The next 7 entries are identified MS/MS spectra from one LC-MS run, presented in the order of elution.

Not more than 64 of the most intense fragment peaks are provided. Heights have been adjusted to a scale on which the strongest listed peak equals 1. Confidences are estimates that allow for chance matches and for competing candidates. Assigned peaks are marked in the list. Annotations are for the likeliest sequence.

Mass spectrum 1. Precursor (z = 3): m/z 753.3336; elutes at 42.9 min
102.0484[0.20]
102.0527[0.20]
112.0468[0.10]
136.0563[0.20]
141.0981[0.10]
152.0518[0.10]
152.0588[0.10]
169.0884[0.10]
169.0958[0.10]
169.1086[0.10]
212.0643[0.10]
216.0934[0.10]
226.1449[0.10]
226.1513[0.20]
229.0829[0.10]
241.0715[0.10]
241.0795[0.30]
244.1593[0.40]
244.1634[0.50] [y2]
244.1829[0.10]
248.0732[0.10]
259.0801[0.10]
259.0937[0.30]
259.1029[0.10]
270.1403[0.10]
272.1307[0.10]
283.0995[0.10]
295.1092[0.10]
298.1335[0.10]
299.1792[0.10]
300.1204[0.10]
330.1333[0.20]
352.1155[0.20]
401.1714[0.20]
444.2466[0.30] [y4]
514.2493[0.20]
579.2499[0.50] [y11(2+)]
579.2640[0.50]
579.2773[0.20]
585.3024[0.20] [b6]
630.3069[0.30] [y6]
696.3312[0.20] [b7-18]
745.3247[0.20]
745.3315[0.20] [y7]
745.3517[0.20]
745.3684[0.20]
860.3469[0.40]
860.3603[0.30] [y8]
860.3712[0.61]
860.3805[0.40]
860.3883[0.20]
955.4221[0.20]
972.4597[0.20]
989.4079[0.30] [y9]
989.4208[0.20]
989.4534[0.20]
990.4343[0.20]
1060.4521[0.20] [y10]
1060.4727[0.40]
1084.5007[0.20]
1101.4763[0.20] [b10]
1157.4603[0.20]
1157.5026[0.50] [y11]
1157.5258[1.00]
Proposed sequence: ITNNAAEEEEPAEDDGEEAPK
Confidence in the match: 90%
Elemental formula: C91H140N24O43
Monoisotopic mass: 2256.9506 Da
Error: +12.5 ppm
Backbone bonds with an ion: 9 of 20
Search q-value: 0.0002
From protein: Plastid lipid-associated protein/fibrillin conserved domain-containing protein (CHLRE_07g325736v5, A0A2K3DJF7)

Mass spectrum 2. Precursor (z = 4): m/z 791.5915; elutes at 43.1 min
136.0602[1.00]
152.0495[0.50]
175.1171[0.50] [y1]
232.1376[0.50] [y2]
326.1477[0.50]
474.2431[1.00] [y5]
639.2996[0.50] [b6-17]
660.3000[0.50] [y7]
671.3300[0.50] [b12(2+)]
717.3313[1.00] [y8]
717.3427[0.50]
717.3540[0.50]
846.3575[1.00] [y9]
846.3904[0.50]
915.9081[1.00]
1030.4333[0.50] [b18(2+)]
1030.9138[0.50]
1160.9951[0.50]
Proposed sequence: RLEAGEVEEGDRDDEEDDEEEGGEGGQGR
Confidence in the match: 90%
Elemental formula: C121H187N39O61
Monoisotopic mass: 3162.2730 Da
Error: +20.2 ppm
Backbone bonds with an ion: 8 of 28
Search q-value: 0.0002
From protein: Pseudouridine synthase I TruA alpha/beta domain-containing protein (CHLRE_03g152950v5, A0A2K3DVV0)

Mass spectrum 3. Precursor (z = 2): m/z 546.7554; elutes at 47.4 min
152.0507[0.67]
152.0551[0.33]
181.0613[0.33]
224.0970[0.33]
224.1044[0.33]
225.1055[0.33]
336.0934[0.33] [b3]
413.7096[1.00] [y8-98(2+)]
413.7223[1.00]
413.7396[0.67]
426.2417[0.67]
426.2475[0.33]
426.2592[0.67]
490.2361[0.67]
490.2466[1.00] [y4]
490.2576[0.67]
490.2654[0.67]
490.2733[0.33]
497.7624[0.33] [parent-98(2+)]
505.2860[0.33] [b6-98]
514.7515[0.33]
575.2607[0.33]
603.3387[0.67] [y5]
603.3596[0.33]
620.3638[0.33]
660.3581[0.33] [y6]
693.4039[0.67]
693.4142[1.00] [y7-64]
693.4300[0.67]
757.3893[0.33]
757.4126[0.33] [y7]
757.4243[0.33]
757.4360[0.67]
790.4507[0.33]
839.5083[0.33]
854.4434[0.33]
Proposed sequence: APS[+79.9663]PGLPM[+15.9949]AR
Confidence in the match: 99%
Elemental formula: C43H74N13O16PS
Monoisotopic mass: 1091.4835 Da
Error: +11.7 ppm
Backbone bonds with an ion: 4 of 9
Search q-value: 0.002
From protein: non-specific serine/threonine protein kinase (CHLRE_01g040200v5, A0A2K3E7B5)

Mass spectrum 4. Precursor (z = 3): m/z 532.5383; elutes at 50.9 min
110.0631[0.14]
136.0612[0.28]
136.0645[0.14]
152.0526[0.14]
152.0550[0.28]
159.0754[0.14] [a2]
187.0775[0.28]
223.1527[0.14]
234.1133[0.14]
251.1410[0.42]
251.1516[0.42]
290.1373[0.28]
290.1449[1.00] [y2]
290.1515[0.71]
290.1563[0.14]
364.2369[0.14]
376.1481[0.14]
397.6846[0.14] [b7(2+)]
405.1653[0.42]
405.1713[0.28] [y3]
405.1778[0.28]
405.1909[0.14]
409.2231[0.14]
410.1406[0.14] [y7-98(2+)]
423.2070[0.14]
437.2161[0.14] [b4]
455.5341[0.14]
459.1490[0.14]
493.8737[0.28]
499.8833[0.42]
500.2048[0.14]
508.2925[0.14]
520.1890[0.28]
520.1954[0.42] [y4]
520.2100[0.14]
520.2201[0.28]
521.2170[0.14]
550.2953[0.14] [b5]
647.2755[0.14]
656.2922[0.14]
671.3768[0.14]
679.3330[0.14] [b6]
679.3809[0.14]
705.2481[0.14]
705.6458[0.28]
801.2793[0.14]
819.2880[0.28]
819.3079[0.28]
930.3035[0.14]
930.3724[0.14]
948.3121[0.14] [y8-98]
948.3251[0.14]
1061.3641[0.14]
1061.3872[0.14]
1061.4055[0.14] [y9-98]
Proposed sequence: DALHLEDS[+79.9663]DDDDR
Confidence in the match: 99%
Elemental formula: C59H91N18O32P
Monoisotopic mass: 1594.5784 Da
Error: +9.2 ppm
Backbone bonds with an ion: 7 of 12
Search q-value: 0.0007
From protein: Uncharacterized protein (CHLRE_12g502400v5, A0A2K3D345)

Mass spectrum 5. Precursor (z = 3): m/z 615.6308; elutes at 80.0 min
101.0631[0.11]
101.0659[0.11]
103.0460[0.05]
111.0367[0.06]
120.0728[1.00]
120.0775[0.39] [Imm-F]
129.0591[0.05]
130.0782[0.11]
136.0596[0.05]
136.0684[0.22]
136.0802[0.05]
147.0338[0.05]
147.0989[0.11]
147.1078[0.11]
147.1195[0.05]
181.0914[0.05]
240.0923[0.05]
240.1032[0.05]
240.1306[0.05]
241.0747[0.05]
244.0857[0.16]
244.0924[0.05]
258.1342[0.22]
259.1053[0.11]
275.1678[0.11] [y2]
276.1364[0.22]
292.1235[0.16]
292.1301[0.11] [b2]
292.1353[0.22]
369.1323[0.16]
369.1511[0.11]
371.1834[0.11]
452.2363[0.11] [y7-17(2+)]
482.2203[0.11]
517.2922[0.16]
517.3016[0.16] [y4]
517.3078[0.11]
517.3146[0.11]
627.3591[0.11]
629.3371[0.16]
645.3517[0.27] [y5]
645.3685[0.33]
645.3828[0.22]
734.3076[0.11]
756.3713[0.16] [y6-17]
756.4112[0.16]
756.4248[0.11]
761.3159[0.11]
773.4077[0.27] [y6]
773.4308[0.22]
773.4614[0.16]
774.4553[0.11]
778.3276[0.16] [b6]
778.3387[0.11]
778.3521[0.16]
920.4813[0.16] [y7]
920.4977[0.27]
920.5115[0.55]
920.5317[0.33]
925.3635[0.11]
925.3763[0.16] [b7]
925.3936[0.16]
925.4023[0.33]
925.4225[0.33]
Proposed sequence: YQWDQGFFQQEIQK
Confidence in the match: 90%
Elemental formula: C86H117N21O25
Monoisotopic mass: 1843.8529 Da
Error: +9.5 ppm
Backbone bonds with an ion: 7 of 13
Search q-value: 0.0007
From protein: Photosystem II CP47 reaction center protein (psbB, P37255)

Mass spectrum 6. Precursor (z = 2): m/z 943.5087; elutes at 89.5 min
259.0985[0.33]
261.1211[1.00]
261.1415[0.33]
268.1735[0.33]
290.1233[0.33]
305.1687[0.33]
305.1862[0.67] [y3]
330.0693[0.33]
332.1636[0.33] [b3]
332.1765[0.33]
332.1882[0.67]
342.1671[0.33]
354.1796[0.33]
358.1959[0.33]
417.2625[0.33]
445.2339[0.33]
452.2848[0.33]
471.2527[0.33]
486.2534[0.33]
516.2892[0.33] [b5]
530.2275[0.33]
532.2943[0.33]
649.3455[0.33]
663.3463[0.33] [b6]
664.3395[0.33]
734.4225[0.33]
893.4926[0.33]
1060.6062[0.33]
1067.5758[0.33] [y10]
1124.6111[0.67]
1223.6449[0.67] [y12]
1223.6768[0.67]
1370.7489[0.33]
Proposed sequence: LAM[+15.9949]LAFVGFVM[+15.9949]AAQVTGK
Confidence in the match: 90%
Elemental formula: C86H140N20O23S2
Monoisotopic mass: 1884.9842 Da
Error: +9.9 ppm
Backbone bonds with an ion: 5 of 17
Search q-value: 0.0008
From protein: Chlorophyll a-b binding protein, chloroplastic (LhcI-5, Q75VY6)

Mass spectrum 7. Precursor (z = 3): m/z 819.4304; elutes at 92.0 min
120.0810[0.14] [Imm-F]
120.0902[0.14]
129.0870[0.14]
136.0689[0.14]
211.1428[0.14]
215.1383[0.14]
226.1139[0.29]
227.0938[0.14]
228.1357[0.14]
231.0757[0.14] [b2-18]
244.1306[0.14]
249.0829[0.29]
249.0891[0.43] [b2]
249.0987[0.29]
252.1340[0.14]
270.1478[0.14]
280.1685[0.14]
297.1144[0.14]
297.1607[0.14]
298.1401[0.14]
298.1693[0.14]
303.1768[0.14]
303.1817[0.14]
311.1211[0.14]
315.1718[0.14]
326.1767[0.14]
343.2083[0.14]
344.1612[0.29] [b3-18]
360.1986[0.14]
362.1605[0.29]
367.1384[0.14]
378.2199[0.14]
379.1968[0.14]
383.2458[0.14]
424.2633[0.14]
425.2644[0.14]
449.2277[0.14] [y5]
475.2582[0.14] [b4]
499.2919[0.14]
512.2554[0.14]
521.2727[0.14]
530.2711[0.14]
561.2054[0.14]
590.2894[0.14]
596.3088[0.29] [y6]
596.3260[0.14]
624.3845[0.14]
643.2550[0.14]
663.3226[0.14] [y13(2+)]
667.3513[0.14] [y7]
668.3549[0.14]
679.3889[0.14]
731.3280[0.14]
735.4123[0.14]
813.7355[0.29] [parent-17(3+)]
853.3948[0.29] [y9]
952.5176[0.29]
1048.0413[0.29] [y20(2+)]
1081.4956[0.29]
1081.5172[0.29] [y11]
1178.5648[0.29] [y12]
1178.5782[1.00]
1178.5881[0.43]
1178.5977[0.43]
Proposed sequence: M[+15.9949]TILNSLVDKFPEVGEAFASGSK
Confidence in the match: 90%
Elemental formula: C109H174N26O36S
Monoisotopic mass: 2455.2305 Da
Error: +15.8 ppm
Backbone bonds with an ion: 10 of 22
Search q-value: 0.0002
From protein: Uncharacterized protein (CHLRE_01g061077v5, A8JCS8)

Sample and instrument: Source species: Chlamydomonas reinhardtii. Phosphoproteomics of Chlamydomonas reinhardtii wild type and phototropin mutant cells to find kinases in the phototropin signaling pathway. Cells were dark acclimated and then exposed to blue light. The protease used was trypsin. Acquisition was done on TripleTOF 5600.